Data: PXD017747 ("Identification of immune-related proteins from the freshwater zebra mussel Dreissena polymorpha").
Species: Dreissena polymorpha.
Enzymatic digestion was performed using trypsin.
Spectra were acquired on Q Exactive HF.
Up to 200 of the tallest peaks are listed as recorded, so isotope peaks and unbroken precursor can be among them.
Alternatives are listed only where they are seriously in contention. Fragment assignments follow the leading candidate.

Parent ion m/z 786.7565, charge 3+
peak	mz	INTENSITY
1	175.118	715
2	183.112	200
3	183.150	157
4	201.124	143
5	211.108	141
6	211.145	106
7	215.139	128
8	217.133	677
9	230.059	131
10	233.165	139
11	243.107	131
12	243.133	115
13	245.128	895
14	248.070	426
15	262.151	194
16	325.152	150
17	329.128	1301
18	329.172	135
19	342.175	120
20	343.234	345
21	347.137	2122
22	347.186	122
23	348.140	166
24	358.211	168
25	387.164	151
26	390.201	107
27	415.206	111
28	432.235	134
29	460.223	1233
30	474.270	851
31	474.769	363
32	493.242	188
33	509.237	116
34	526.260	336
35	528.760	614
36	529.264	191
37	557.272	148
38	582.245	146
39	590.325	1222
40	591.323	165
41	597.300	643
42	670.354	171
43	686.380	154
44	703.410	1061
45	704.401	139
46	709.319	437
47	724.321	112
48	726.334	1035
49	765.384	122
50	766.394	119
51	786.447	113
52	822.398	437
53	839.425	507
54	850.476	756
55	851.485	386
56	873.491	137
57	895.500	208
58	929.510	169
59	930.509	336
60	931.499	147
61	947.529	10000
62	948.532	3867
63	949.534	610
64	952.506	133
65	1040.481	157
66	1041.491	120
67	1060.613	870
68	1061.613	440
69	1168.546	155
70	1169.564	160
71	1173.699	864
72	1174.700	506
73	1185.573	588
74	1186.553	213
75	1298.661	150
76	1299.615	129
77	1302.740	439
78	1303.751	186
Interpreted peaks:
  175.12 y1
  262.15 y2
  590.33 y5
  703.41 y6
  850.48 y7
  947.53 y8
  474.27 y8 2+
  1060.61 y9
  1173.70 y10
  1302.74 y11
  704.40 y19 3+
  248.07 b2
  347.14 b3
  460.22 b4
  557.27 b5
  670.35 b6
  358.21 y3-NH3
  686.38 y6-NH3
  929.51 y8-H2O
  930.51 y8-NH3
  230.06 b2-H2O
  329.13 b3-H2O
  183.11 internal LS-H2O
  183.15 internal LP-CO
  201.12 internal LS
  211.15 internal LP
  215.14 internal EL-CO
  217.13 internal PF-CO
  243.13 internal EL
  245.13 internal PF
  387.16 internal SNNA
  526.26 internal PLSNN
  597.30 internal PLSNNA
  348.14 b3 iso1
  474.77 y8 2+ iso1
  591.32 y5 iso1
  851.49 y7 iso1
  948.53 y8 iso1
  949.53 y8 iso2
  1061.61 y9 iso1
  1174.70 y10 iso1
  1303.75 y11 iso1
Assignment: C[Carbamidomethyl]SVLPLSNNAELLPFISQISR (confident, 99%)
Molecular formula: C104H172N28O32S; Explained intensity: 81%; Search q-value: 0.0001; Precursor neutral mass: 2357.248 Da; Residues whose order the peaks leave open: C1-S2, S7-A10, S17-I19